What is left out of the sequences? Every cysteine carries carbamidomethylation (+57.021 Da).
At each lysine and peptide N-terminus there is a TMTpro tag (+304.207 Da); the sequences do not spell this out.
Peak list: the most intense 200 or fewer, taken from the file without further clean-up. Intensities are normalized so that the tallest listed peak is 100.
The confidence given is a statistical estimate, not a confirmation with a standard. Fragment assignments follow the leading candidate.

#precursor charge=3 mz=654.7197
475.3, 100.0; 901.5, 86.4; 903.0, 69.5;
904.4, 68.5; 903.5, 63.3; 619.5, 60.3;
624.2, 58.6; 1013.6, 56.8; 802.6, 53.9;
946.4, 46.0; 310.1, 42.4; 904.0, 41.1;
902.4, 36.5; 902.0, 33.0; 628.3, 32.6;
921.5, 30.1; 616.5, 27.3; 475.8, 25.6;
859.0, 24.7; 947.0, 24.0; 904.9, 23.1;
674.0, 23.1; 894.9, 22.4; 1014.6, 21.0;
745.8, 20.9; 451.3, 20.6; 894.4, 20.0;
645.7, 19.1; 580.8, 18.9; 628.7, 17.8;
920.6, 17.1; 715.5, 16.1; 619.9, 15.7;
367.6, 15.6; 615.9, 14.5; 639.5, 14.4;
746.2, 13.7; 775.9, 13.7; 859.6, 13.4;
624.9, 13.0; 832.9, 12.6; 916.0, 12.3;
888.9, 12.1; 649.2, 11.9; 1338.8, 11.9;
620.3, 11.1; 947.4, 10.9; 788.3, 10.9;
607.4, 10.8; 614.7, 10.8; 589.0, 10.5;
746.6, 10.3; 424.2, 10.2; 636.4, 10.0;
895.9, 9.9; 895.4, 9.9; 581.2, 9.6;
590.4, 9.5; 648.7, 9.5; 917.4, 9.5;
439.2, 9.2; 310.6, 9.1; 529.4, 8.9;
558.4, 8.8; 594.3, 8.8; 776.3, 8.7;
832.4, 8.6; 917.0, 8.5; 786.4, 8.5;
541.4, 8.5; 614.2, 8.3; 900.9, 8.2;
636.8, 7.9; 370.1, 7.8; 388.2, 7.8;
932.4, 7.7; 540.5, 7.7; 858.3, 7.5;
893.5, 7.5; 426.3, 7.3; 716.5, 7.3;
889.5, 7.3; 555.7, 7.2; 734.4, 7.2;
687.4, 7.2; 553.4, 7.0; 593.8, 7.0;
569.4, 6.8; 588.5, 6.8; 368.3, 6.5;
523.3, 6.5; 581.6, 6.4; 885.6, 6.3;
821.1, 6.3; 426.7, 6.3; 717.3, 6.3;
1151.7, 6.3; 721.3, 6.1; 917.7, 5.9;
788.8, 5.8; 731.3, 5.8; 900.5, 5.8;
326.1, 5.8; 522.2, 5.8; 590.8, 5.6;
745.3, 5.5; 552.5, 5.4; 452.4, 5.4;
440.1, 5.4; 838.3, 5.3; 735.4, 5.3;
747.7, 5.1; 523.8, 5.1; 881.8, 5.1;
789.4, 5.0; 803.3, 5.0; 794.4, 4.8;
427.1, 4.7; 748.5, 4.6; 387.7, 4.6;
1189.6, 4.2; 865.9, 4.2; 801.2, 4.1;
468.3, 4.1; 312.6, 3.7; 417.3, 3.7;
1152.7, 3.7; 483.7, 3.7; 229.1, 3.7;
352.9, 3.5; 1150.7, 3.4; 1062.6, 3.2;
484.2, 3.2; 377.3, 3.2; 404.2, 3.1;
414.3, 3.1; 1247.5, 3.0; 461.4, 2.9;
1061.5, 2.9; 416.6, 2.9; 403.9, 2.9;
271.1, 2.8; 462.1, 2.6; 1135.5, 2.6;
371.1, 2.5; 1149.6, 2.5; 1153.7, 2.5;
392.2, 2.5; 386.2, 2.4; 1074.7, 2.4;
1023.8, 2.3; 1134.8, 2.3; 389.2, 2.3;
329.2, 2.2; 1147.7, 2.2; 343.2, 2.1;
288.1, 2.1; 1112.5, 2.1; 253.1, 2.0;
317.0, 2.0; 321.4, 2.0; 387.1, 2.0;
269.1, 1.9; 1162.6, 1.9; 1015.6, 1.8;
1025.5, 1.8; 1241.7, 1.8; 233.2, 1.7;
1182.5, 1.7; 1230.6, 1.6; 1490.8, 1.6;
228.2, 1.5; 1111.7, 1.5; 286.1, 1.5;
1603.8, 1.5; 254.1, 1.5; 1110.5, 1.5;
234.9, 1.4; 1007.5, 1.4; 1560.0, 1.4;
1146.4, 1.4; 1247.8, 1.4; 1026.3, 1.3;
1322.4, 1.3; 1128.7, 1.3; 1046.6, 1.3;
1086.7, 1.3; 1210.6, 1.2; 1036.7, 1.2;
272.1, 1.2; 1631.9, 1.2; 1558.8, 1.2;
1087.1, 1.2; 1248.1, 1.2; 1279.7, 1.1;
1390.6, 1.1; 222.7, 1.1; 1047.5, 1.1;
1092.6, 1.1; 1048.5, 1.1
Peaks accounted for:
* 529.4 = y5
* 616.5 = y6 +S
* 715.5 = y7 +V
* 786.4 = y8 +A
* 900.5 = y9 +N
* 1013.6 = y10 +L
* 1338.8 = y13 +PLD
* 468.3 = b1 +Y
* 475.3 = b5^2+
* 1062.6 = b6 +L
* 589.0 = b7^2+ +N
* 674.0 = b9^2+ +AV
* 745.8 = b11^2+ +SG
* 802.6 = b12^2+ +I
* 859.0 = b13^2+ +L
* 894.9 = b14^2+ +A
* 607.4 = b2-NH3
* 624.2 = b2 or b8^2+
* 716.5 = y7 13C
* 1014.6 = y10 13C
Call: YRPLDLNAVSGILAR
Estimated probability: 0.99
Close rivals: none
PTMs: only the fixed ones
Chemical formula: C82[13C]7H149N23[15N]2O24
Monoisotopic mass: 1961.1383 Da
Precursor mass error: -0.5 ppm
Matched intensity: 23%
Cleavages seen: 12 of 14
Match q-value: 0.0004
Species: Streptomyces formicae
Observed mass: 1961.137 Da
Order taken from the database: P3-D5

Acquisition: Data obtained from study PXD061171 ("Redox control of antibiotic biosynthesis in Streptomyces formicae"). The sample was prepared from Streptomyces formicae. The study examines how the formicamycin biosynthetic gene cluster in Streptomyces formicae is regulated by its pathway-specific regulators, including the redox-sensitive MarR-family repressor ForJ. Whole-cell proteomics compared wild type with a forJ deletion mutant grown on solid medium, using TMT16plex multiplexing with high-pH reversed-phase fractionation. Experimental condition: material: whole-cell biomass; medium: SFM agar; time: 5 days growth. Digestion of the proteins employed trypsin. Measured on Orbitrap Eclipse (CID). Expect fragment mass errors of up to 0.5 m/z.